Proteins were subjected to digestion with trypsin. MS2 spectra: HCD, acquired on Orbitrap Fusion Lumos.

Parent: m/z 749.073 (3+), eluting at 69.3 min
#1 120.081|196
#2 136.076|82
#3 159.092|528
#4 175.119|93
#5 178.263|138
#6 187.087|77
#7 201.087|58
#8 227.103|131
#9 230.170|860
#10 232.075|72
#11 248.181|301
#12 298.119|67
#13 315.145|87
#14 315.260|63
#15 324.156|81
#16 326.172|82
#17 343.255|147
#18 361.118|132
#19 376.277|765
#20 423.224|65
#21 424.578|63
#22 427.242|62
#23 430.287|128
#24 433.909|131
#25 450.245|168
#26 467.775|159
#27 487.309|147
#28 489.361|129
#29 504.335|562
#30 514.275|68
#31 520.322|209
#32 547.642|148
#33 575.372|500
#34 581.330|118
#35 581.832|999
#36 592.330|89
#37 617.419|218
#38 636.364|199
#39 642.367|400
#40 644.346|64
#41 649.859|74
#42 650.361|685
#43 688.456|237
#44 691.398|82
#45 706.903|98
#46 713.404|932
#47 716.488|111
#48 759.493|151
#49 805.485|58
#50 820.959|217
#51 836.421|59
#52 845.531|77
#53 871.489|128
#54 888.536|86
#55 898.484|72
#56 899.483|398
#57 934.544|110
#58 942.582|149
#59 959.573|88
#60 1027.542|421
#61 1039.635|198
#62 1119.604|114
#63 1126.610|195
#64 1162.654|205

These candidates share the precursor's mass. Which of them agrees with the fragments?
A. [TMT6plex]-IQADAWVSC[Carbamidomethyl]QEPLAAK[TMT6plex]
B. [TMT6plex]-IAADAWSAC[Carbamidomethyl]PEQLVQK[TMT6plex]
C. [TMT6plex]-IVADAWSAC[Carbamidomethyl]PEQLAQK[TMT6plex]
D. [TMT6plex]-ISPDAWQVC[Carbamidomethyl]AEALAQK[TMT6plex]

Select D ([TMT6plex]-ISPDAWQVC[Carbamidomethyl]AEALAQK[TMT6plex]).

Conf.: 0.99
Peak labels: W immonium (159.09), internal AE (201.09), intact tag (230.17), internal C[Carbamidomethyl]A (232.08), internal WQ (315.15), a1 (315.26), b1 (343.26), internal C[Carbamidomethyl]AE (361.12), y1 (376.28), b2 (430.29), y2-NH3 (487.31), y2 (504.34), y3 (575.37), b4 (642.37), y4 (688.46), b5 (713.40), y5 (759.49), a6 (871.49), y6 (888.54), b6 (899.48), y7 (959.57), b7 (1027.54), y8 (1119.60), b8 (1126.61)
Apparently also in the isolation window: [TMT6plex]-K[TMT6plex]TMDIDHILDWQPPEVIQK[TMT6plex], charge 4, m/z 749.17; its peaks: y3 (617.42), y4 (716.49), y5 (845.53), b4 (934.54), y6 (942.58), y7 (1039.64), b6 (1162.65)